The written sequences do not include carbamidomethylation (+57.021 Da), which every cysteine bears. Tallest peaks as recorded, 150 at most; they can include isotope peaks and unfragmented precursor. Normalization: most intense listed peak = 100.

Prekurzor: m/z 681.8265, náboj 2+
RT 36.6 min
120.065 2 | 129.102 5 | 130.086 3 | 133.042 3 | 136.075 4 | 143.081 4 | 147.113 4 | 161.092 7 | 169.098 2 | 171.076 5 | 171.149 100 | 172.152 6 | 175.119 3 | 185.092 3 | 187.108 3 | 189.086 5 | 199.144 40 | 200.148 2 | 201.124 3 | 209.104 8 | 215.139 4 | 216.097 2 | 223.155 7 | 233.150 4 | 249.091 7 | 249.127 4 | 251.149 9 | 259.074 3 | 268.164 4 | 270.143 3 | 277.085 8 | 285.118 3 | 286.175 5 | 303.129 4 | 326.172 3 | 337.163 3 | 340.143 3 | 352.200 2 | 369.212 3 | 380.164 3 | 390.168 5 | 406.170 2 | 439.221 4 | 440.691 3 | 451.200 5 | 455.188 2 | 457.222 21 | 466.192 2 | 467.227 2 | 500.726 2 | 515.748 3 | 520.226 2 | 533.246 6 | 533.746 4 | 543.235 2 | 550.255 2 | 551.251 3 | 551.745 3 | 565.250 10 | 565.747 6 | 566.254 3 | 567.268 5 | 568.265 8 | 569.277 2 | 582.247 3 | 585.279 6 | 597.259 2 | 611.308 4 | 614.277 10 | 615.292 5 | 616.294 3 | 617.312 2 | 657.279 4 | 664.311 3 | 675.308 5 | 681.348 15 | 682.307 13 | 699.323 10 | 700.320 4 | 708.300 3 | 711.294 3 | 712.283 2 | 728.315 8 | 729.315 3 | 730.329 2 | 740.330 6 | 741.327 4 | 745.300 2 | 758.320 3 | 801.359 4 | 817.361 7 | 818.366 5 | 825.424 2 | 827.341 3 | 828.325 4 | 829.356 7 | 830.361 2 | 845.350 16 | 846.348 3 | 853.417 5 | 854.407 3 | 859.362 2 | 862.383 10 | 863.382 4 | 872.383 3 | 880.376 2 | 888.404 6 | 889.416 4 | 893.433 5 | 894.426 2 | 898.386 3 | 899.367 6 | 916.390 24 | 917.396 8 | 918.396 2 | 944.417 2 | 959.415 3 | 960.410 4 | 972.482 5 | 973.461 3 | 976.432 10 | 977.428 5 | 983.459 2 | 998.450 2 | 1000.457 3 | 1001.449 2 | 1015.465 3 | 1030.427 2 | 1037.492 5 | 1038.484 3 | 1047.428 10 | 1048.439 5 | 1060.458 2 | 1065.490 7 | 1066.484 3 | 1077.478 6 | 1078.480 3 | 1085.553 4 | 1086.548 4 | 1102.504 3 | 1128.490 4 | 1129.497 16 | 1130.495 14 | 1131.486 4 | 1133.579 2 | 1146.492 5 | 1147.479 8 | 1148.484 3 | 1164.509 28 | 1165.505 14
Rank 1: VVSTNYNQHAMV (very strong)
Error: -1.0 ppm | Backbone bonds with an ion: 8 of 11 | Precursor neutral mass: 1361.638 Da | Specificity: one end was not made by the enzyme | Residues whose order the peaks leave open: H9-A10, M11-V12
Labelled peaks: 136.075 [imm(Y)]; 161.092 [ST-CO internal]; 169.098 [VS-H2O internal]; 171.076 [ST-H2O internal]; 171.149 [a2]; 172.152 [a2 isotope]; 187.108 [VS internal]; 189.086 [ST internal]; 199.144 [b2]; 200.148 [b2 isotope]; 209.104 [HA internal]; 216.097 [TN internal]; 249.127 [y2]; 268.164 [b3-H2O]; 285.118 [STN-H2O internal]; 286.175 [b3]; 303.129 [STN internal]; 337.163 [QHA internal]; 340.143 [HAM internal]; 369.212 [b4-H2O]; 406.170 [YNQ internal]; 457.222 [y4]; 466.192 [STNY internal]; 585.279 [y5]; 614.277 [b11-H2O++]; 699.323 [y6]; 700.320 [y6 isotope]; 862.383 [y7]; 863.382 [y7 isotope]; 976.432 [y8]; 977.428 [y8 isotope]; 1060.458 [y9-NH3]; 1077.478 [y9]; 1078.480 [y9 isotope]; 1146.492 [y10-H2O]; 1147.479 [y10-NH3]; 1148.484 [y10-NH3 isotope]; 1164.509 [y10]; 1165.505 [y10 isotope]

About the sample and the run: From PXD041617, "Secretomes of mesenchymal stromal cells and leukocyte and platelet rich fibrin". The sample under study is from Homo sapiens. Conditioned media (48 h supplement-free culture or L-PRF), 3 kDa ultrafiltration, BCA assay, 10 µg protein trypsin digested; 0.5 µg peptides on Ultimate 3000 nano-LC with Orbitrap Exploris 480, label-free quantitation. Experimental condition: material: L-PRF conditioned medium; extract: conditioned medium, 3 kDa ultrafiltration. Proteins were proteolysed with trypsin. Peptides were fragmented with HCD.